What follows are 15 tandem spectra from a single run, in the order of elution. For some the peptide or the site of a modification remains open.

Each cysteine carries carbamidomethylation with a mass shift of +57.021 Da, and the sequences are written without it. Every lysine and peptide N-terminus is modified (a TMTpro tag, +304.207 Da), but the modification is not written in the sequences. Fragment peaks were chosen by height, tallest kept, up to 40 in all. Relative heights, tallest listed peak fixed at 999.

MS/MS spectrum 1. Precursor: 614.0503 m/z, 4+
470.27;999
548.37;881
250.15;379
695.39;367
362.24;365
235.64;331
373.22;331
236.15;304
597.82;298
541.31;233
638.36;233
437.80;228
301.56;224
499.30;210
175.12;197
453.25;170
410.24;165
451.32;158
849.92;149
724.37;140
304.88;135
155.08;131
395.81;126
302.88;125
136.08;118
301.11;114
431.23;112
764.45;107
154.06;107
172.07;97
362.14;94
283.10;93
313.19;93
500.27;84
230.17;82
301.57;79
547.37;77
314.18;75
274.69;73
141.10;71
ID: GHAGGQRPEPSS[+79.9663]PDGPAPPTR at M+1 (prob. 75%) / GHAGGQRPEPS[+79.9663]SPDGPAPPTR at M+1 (prob. 20%)
Too few site-determining ions to place the modification firmly.
Organism: Mus musculus
Measured neutral mass: 2452.172 Da (M+1 peak)
Peak labels for the leading candidate:
- 155.08: internal GP
- 175.12: y1
- 235.64: y4^2+
- 250.15: b2^2+
- 314.18: b4^2+
- 362.24: b1
- 373.22: y3
- 431.23: b10^3+
- 453.25: y4-17
- 470.27: y4
- 499.30: b2
- 541.31: y5
- 597.82: b9^2+
- 638.36: y6
- 695.39: y7
- 724.37: b12-98^2+

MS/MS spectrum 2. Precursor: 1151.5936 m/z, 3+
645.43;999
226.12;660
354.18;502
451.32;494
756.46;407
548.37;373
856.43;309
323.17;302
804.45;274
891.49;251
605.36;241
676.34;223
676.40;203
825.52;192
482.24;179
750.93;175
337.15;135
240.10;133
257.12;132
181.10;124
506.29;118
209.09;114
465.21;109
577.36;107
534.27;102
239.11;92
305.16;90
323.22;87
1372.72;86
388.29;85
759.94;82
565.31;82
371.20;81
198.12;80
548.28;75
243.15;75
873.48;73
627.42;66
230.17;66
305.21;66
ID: GSGVAQSPQQQPQQQPPQPQQPT[+79.9663]PPK at M+1 (prob. 85%)
Molecular formula: C134[13C]14H238N39[15N]4O49P
Matched intensity: 74%
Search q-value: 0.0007
Organism: Mus musculus
Measured neutral mass: 3451.759 Da (M+1 peak)
Residues the ladder does not order: G1-G3, P8-Q11, P12-T23
Peak labels:
- 198.12: internal PQ-28
- 226.12: internal PQ
- 257.12: internal QQ
- 305.21: tag ion
- 323.17: internal QPP
- 323.22: y3^2+
- 354.18: internal PQQ
- 451.32: y1
- 482.24: internal PQQQ
- 506.29: b3
- 548.28: internal PPQPQ
- 548.37: y2
- 577.36: a4
- 605.36: b4
- 627.42: y3-18
- 645.43: y3
- 676.34: internal PQQQPP
- 676.40: b5
- 750.93: y11-98^2+
- 804.45: b6
- 825.52: y5-98
- 873.48: b7-18
- 891.49: b7
- 1372.72: b11

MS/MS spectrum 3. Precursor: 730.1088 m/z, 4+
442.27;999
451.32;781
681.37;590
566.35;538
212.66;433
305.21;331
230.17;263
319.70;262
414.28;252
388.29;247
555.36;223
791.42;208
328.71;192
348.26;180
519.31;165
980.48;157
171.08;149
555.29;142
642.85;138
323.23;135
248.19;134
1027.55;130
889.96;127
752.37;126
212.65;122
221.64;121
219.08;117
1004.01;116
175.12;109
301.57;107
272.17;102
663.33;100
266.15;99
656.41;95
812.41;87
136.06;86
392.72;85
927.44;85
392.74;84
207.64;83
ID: HLTQQDTRPAEQS[+79.9663]LDMDDK at M+1 (prob. 99%)
Molecular formula: C106[13C]14H197N30[15N]4O45PS
Matched intensity: 63%
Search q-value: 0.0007
Organism: Mus musculus
Measured neutral mass: 2916.406 Da (M+1 peak)
Residues the ladder does not order: Q5-D6, T7-R8, P9-E11, Q12-L14
Peak labels:
- 221.64: b1^2+
- 305.21: tag ion
- 319.70: b3-18^2+
- 328.71: b3^2+
- 392.74: b4^2+
- 414.28: a1
- 442.27: b1
- 451.32: y1
- 555.36: b2
- 566.35: y2
- 642.85: b8^2+
- 656.41: b3
- 681.37: y3
- 791.42: b11^2+
- 812.41: y4
- 889.96: b13-98^2+
- 927.44: y5
- 1004.01: b15-98^2+
- 1027.55: b6

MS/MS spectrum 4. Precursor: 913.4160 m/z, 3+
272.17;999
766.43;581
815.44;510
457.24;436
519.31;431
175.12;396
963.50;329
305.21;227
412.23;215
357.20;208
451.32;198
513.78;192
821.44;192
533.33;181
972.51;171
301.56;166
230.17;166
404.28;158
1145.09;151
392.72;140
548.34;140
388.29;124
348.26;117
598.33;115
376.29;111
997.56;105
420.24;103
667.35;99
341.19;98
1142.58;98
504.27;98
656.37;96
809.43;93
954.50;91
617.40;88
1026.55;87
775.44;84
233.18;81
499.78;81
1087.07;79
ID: VDHGAEIITQS[+79.9663]PSRS[+79.9663]SVAS[+79.9663]PR (prob. 30%) / VDHGAEIITQS[+79.9663]PS[+79.9663]RSSVAS[+79.9663]PR (prob. 20%) / VDHGAEIIT[+79.9663]QS[+79.9663]PSRSSVAS[+79.9663]PR (prob. 15%) / VDHGAEIITQSPS[+79.9663]RS[+79.9663]SVAS[+79.9663]PR (prob. 10%)
Too few site-determining ions to place the modification firmly.
Measured neutral mass: 2737.226 Da
Peak labels for the leading candidate:
- 175.12: y1
- 272.17: y2
- 305.21: tag ion
- 341.19: y3-98
- 357.20: b4^2+
- 376.29: a1
- 392.72: b5^2+
- 404.28: b1
- 412.23: y4-98
- 457.24: b6^2+
- 513.78: b7^2+
- 519.31: b2
- 598.33: y6-98
- 656.37: b3
- 1026.55: b7

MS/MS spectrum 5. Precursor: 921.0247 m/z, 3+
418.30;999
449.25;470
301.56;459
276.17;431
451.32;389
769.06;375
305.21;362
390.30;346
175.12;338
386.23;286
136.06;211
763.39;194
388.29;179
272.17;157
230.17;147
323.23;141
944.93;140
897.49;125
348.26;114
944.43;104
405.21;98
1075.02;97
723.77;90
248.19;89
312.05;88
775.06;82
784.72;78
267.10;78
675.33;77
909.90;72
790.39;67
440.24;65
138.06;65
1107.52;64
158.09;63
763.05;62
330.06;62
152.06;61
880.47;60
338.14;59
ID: LPS[+79.9663]SSS[+79.9663]EM[+15.9949]GS[+79.9663]QDGS[+79.9663]PLRETR (prob. 10%) / LPS[+79.9663]S[+79.9663]SS[+79.9663]EM[+15.9949]GSQDGS[+79.9663]PLRETR (prob. 10%) / LPS[+79.9663]SS[+79.9663]S[+79.9663]EM[+15.9949]GSQDGS[+79.9663]PLRETR (prob. 10%) / LPS[+79.9663]S[+79.9663]SSEM[+15.9949]GS[+79.9663]QDGS[+79.9663]PLRETR (prob. 10%)
Too few site-determining ions to place the modification firmly.
Measured neutral mass: 2760.052 Da
Peak labels for the leading candidate:
- 158.09: y1-17
- 175.12: y1
- 276.17: y2
- 305.21: tag ion
- 386.23: y6^2+
- 390.30: a1
- 405.21: y3
- 418.30: b1
- 449.25: y8-98^2+
- 897.49: y8-98

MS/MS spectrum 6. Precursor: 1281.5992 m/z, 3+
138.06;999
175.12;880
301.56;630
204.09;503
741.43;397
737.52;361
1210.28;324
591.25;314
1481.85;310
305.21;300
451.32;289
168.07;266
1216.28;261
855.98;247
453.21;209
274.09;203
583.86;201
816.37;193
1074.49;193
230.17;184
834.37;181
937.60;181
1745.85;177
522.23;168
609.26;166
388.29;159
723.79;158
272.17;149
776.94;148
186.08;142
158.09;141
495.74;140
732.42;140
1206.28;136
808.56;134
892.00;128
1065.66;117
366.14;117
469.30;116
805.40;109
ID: KAEGATLS[+79.9663]NATGAVESTSQAGDRGSVSS[+79.9663]YDR at M+2 (prob. 15%) / KAEGATLSNATGAVES[+79.9663]TSQAGDRGSVSS[+79.9663]YDR at M+2 (prob. 15%) / KAEGATLSNATGAVESTS[+79.9663]QAGDRGSVSS[+79.9663]YDR at M+2 (prob. 15%) / KAEGATLSNAT[+79.9663]GAVESTSQAGDRGSVSS[+79.9663]YDR at M+2 (prob. 10%)
Too few site-determining ions to place the modification firmly.
Measured neutral mass: 3841.776 Da (M+2 peak)
Peak labels for the leading candidate:
- 158.09: y1-17
- 175.12: y1
- 305.21: tag ion
- 453.21: y3
- 469.30: b3^2+
- 522.23: y4-98
- 583.86: b6^2+
- 609.26: y5-98
- 737.52: b1
- 808.56: b2
- 937.60: b3
- 1065.66: b5

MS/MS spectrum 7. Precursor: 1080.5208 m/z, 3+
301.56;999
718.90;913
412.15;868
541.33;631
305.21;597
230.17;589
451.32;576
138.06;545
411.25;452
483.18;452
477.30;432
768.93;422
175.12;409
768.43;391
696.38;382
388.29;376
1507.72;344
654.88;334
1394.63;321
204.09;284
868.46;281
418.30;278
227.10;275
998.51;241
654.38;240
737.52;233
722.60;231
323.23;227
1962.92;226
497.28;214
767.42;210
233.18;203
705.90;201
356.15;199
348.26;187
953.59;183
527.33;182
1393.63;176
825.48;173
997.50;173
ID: KSEQPEEVLS[+79.9663]S[+79.9663]EEETAGVEHVR at M+2 (prob. 98%)
Molecular formula: C118[13C]14H217N31[15N]4O54P2
Matched intensity: 46%
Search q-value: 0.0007
Organism: Mus musculus
Measured neutral mass: 3238.541 Da (M+2 peak)
Residues the ladder does not order: S2-E3, P5-E6, L9-E13, G17-E19, H20-V21
Peak labels:
- 175.12: y1
- 305.21: tag ion
- 356.15: internal PEE
- 411.25: y3
- 477.30: b3^2+
- 541.33: b4^2+
- 654.38: b6^2+
- 654.88: b6^2+ isotope
- 696.38: y6
- 718.90: b7^2+
- 737.52: b1
- 767.42: y7
- 768.43: b8^2+
- 768.93: b8^2+ isotope
- 868.46: y8
- 953.59: b3
- 997.50: y9
- 998.51: y9 isotope

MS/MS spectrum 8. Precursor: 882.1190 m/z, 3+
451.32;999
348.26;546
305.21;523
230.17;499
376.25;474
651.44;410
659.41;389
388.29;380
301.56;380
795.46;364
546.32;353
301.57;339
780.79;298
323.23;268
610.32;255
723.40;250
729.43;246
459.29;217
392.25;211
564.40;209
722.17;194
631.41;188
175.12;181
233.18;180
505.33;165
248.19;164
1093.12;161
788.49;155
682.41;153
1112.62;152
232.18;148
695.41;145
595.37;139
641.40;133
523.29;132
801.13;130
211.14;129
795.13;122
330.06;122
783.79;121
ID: AM[+15.9949]SIPTS[+79.9663]PTRVS[+79.9663]FHSIK at M+1 (prob. 40%) / AM[+15.9949]SIPTS[+79.9663]PT[+79.9663]RVSFHSIK at M+1 (prob. 35%) / AM[+15.9949]SIPT[+79.9663]SPTRVS[+79.9663]FHSIK at M+1 (prob. 5%)
Too few site-determining ions to place the modification firmly.
Organism: Mus musculus
Measured neutral mass: 2643.335 Da (M+1 peak)
Peak labels for the leading candidate:
- 305.21: tag ion
- 348.26: a1
- 376.25: b1
- 451.32: y1
- 459.29: b2-64
- 523.29: b2
- 546.32: b3-64
- 564.40: y2
- 610.32: b3
- 651.44: y3
- 659.41: b4-64
- 695.41: a4
- 723.40: b4
- 729.43: y10-98^2+
- 788.49: y4

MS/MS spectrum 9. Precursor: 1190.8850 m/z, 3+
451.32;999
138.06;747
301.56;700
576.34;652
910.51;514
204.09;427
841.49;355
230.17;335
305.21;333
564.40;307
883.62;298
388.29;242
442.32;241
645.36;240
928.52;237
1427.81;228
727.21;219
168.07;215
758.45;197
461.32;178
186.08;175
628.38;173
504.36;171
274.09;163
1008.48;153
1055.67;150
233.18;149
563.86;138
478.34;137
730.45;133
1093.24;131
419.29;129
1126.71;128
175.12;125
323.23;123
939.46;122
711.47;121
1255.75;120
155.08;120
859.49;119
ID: RDS[+79.9663]LT[+79.9663]S[+79.9663]PEDELGAEVGDEAGDKK (prob. 60%)
Measured neutral mass: 3569.633 Da
Peak labels:
- 305.21: tag ion
- 442.32: y2^2+
- 451.32: y1
- 461.32: b1
- 563.86: y5^2+
- 576.34: b2
- 628.38: y6^2+
- 645.36: b3-98
- 758.45: b4-98
- 883.62: y2
- 939.46: b5-98
- 1055.67: y4
- 1126.71: y5
- 1255.75: y6
- 1427.81: y8

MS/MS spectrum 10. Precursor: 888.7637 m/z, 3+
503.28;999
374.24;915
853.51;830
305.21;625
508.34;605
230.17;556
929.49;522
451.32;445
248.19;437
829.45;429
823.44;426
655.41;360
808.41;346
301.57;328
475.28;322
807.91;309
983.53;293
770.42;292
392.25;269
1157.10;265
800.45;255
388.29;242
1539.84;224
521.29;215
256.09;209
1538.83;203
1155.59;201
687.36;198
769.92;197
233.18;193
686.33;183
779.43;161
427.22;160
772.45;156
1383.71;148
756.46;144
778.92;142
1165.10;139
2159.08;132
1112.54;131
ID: SEPS[+79.9663]LEPESFRS[+79.9663]PTFGK at M+1 (prob. 85%) / SEPS[+79.9663]LEPES[+79.9663]FRSPTFGK at M+1 (prob. 10%)
Too few site-determining ions to place the modification firmly.
Molecular formula: C100[13C]14H179N23[15N]4O41P2
Matched intensity: 50%
Organism: Mus musculus
Measured neutral mass: 2663.269 Da (M+1 peak)
Residues the ladder does not order: P3-S12
Peak labels for the leading candidate:
- 305.21: tag ion
- 392.25: b1
- 451.32: y1
- 503.28: b2-18
- 508.34: y2
- 521.29: b2
- 655.41: y3
- 687.36: b4-98
- 756.46: y4
- 769.92: y11-98^2+
- 770.42: y11-98^2+ isotope
- 800.45: b5-98
- 853.51: y5
- 929.49: b6-98
- 1155.59: b8-98
- 1538.83: y11-98
- 1539.84: y11-98 isotope

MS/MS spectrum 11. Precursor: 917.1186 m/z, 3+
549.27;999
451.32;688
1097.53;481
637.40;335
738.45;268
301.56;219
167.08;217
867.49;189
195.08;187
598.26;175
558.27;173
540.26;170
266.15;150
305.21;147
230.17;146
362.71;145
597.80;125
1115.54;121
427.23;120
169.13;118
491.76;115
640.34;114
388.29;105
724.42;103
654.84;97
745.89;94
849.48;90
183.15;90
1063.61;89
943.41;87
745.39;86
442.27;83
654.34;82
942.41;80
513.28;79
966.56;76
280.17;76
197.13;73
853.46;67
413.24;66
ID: HRGS[+79.9663]EEDPLLS[+79.9663]PVETWK at M+1 (prob. 85%)
Molecular formula: C103[13C]14H186N26[15N]4O41P2
Matched intensity: 67%
Organism: Mus musculus
Measured neutral mass: 2748.334 Da (M+1 peak)
Residues the ladder does not order: R2-D7, P8-S11
Peak labels:
- 169.13: internal PV-28
- 197.13: internal PV
- 305.21: tag ion
- 362.71: b4-98^2+
- 427.23: b5-98^2+
- 442.27: b1
- 451.32: y1
- 491.76: b6-98^2+
- 549.27: b7-98^2+
- 597.80: b8-98^2+
- 598.26: b7^2+
- 637.40: y2
- 654.34: b9-98^2+
- 654.84: b9-98^2+ isotope
- 724.42: b4-98
- 738.45: y3
- 849.48: y4-18
- 853.46: b5-98
- 867.49: y4
- 966.56: y5
- 1063.61: y6
- 1097.53: b7-98

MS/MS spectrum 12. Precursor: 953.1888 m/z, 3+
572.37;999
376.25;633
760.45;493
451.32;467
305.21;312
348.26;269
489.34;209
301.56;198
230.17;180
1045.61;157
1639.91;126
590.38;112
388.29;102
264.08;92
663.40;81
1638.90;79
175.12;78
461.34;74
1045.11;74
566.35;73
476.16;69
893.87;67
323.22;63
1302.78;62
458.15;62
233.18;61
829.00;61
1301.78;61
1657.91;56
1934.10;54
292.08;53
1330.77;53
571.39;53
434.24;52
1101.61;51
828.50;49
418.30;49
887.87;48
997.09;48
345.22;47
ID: AIT[+79.9663]PPVAS[+79.9663]PVGRPLYLPPDK at M+1 (prob. 90%)
Molecular formula: C114[13C]14H210N26[15N]4O38P2
Matched intensity: 67%
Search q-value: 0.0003
Organism: Mus musculus
Measured neutral mass: 2856.545 Da (M+1 peak)
Residues the ladder does not order: T3-S8, P9-L16
Peak labels:
- 305.21: tag ion
- 348.26: a1
- 376.25: b1
- 451.32: y1
- 461.34: a2
- 489.34: b2
- 566.35: y2
- 572.37: b3-98
- 663.40: y3
- 760.45: y4
- 828.50: y12^2+
- 829.00: y12^2+ isotope
- 1045.11: y17-98^2+
- 1045.61: y17-98^2+ isotope

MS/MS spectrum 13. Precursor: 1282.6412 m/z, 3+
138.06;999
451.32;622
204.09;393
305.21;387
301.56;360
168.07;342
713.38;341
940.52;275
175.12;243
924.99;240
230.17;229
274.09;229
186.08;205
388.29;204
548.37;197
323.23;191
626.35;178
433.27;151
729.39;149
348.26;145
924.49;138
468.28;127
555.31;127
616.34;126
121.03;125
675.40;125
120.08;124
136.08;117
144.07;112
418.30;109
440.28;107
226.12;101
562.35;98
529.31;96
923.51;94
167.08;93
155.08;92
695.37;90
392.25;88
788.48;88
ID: YSASPLTLPPAGSVSS[+79.9663]PRQSQES[+79.9663]LPGAVSPLSGR at M+1 (prob. 30%) / YSASPLT[+79.9663]LPPAGSVSSPRQSQES[+79.9663]LPGAVSPLSGR at M+1 (prob. 15%) / YSASPLTLPPAGSVSS[+79.9663]PRQS[+79.9663]QESLPGAVSPLSGR at M+1 (prob. 15%) / YSASPLT[+79.9663]LPPAGSVSSPRQS[+79.9663]QESLPGAVSPLSGR at M+1 (prob. 5%)
Too few site-determining ions to place the modification firmly.
Measured neutral mass: 3844.902 Da (M+1 peak)
Peak labels for the leading candidate:
- 136.08: imm. Y
- 175.12: y1
- 226.12: internal PAG
- 305.21: tag ion
- 440.28: a1
- 468.28: b1
- 529.31: y5
- 555.31: b2
- 616.34: y6
- 626.35: b3
- 695.37: b4-18
- 713.38: b4
- 923.51: b6
- 924.49: y18-98^2+
- 924.99: y18-98^2+ isotope
- 940.52: y10

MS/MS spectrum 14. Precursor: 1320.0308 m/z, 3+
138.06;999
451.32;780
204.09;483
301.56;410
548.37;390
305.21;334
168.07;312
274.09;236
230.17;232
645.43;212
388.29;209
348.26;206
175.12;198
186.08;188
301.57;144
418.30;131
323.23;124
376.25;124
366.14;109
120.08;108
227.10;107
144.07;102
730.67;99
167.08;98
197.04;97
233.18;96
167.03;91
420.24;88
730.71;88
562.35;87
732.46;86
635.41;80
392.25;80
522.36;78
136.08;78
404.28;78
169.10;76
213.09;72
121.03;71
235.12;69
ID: not identified
Measured neutral mass: 3957.071 Da

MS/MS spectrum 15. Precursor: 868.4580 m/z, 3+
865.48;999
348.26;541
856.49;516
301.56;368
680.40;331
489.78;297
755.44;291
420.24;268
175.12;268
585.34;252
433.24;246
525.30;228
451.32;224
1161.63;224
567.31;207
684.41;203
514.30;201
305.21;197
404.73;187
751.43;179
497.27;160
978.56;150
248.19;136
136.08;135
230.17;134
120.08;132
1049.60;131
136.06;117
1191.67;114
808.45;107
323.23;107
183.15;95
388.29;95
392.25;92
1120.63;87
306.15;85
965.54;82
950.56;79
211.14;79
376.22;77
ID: LADFGVAGQLT[+79.9663]DT[+79.9663]QIKR at M+2 (prob. 65%)
Measured neutral mass: 2602.352 Da (M+2 peak)
Peak labels:
- 120.08: imm. F
- 175.12: y1
- 305.21: tag ion
- 751.43: b4
- 808.45: b5
- 950.56: a7
- 978.56: b7

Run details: The sample under study is from Mus musculus. For digestion, trypsin was used. How were the spectra acquired? On Q Exactive HF, using HCD.